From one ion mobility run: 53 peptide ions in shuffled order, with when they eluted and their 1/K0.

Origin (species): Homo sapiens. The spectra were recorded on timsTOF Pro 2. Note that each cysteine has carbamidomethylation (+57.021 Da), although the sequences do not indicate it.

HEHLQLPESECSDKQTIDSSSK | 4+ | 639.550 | 39.2 min | 0.946
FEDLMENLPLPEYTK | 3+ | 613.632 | 90.2 min | 0.907
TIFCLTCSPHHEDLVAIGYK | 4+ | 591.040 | 71.7 min | 0.922
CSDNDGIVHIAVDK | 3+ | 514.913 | 51.6 min | 0.850
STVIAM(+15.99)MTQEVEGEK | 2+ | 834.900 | 70.2 min | 1.076
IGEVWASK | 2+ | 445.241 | 46.1 min | 0.814
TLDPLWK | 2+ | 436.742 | 62.5 min | 0.804
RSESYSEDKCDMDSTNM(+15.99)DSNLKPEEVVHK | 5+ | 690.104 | 41.4 min | 0.943
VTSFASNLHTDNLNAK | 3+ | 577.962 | 51.0 min | 0.899
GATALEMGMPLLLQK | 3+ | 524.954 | 88.4 min | 0.856
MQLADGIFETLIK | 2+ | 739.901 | 96.3 min | 1.057
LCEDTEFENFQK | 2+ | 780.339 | 57.9 min | 1.076
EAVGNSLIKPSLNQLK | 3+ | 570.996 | 61.1 min | 0.891
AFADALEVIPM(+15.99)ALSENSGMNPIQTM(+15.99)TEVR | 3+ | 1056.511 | 100.9 min | 1.119
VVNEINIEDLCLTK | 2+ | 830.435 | 78.6 min | 1.117
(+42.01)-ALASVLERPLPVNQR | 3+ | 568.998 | 85.3 min | 0.858
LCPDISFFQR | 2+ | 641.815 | 75.1 min | 0.960
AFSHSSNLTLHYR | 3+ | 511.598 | 39.8 min | 0.861
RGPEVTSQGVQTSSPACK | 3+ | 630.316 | 33.1 min | 0.862
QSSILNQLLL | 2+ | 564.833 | 99.1 min | 0.901
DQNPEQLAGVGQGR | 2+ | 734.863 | 48.4 min | 1.006
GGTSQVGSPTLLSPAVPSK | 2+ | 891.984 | 62.6 min | 1.144
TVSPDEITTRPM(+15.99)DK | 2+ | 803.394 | 39.3 min | 1.075
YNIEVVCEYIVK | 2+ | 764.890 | 79.0 min | 1.040
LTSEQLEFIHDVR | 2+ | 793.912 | 63.7 min | 1.126
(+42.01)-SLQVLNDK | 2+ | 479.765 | 64.0 min | 0.853
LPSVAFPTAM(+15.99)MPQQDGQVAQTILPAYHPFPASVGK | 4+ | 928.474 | 92.7 min | 1.124
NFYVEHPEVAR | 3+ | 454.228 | 45.9 min | 0.841
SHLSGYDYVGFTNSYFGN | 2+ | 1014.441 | 80.6 min | 1.172
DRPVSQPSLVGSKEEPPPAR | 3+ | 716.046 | 41.7 min | 0.994
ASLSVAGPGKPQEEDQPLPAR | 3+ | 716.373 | 51.9 min | 0.933
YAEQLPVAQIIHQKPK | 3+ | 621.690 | 58.7 min | 0.905
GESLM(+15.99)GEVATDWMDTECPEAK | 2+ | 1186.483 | 74.5 min | 1.272
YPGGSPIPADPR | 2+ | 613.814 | 49.6 min | 0.956
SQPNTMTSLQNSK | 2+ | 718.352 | 36.0 min | 1.021
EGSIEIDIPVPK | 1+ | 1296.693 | 76.6 min | 1.422
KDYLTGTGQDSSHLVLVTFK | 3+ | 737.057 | 68.9 min | 0.990
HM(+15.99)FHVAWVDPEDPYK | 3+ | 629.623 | 61.9 min | 0.902
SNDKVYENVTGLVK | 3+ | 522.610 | 57.0 min | 0.837
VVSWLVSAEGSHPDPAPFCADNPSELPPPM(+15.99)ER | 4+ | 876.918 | 81.0 min | 1.108
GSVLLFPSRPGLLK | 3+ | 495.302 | 73.1 min | 0.844
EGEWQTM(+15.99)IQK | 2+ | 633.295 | 44.2 min | 0.959
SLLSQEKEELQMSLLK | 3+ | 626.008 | 77.4 min | 0.920
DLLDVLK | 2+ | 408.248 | 79.2 min | 0.785
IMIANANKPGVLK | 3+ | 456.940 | 48.3 min | 0.831
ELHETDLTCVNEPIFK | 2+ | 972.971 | 67.8 min | 1.174
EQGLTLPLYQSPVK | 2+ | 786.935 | 76.6 min | 1.055
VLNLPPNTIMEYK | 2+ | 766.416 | 75.2 min | 1.068
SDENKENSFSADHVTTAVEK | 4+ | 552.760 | 41.8 min | 0.882
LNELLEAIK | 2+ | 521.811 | 67.7 min | 0.886
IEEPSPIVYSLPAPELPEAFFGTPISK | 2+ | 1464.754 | 103.9 min | 1.416
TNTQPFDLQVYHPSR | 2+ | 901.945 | 60.5 min | 1.121
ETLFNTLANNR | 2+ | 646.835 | 62.9 min | 0.976